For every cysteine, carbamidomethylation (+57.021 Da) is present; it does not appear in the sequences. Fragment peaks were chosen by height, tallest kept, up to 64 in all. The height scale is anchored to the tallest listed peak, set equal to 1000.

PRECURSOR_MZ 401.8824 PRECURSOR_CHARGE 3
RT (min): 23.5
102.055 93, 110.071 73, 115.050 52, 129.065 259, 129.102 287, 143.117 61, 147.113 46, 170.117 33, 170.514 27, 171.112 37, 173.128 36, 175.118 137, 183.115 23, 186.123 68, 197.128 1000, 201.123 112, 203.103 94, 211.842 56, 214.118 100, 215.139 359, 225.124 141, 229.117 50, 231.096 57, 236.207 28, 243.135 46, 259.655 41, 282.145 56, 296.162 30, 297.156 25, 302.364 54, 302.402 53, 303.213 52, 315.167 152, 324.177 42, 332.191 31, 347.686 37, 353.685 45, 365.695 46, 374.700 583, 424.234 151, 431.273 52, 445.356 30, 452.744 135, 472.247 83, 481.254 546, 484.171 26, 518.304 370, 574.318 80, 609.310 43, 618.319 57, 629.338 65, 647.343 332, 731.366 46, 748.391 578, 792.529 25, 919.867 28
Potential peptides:
1) EIGGVTESQKR - 99%
Formula: C49H86N16O19
Precursor error: -0.1 ppm
Share of listed intensity explained: 65%
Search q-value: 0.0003
Source protein: Protein piccolo (Pclo, Q9QYX7)
Protein's organism: Mus musculus
Observed mass: 1202.625 Da
Order not shown by the fragments: E1-I2
What each peak is: {"175.12": "y1", "303.21": "y2", "431.27": "y3", "518.30": "y4", "259.66": "y4^2+", "647.34": "y5", "324.18": "y5^2+", "748.39": "y6", "374.70": "y6^2+", "424.23": "y7^2+", "452.74": "y8^2+", "481.25": "y9^2+", "243.14": "b2", "629.34": "y5-H2O", "315.17": "y5-H2O^2+", "731.37": "y6-NH3", "365.70": "y6-H2O^2+", "472.25": "y9-H2O^2+", "225.12": "b2-H2O", "282.15": "b3-H2O", "102.06": "a1", "215.14": "a2", "115.05": "internal GG", "143.12": "internal IG-CO", "171.11": "internal IG", "173.13": "internal VT-CO", "183.12": "internal VT-H2O", "201.12": "internal VT", "203.10": "internal TE-CO", "214.12": "internal GGV", "231.10": "internal TE"}

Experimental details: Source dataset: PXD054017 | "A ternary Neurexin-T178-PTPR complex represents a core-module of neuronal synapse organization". The study covers Mus musculus and Rattus norvegicus. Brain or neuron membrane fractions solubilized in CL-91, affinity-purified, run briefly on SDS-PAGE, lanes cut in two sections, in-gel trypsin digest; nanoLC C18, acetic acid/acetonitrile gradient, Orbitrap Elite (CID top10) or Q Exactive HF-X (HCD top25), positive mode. Enzyme used for proteolysis: trypsin. The experiment used HCD for fragmentation.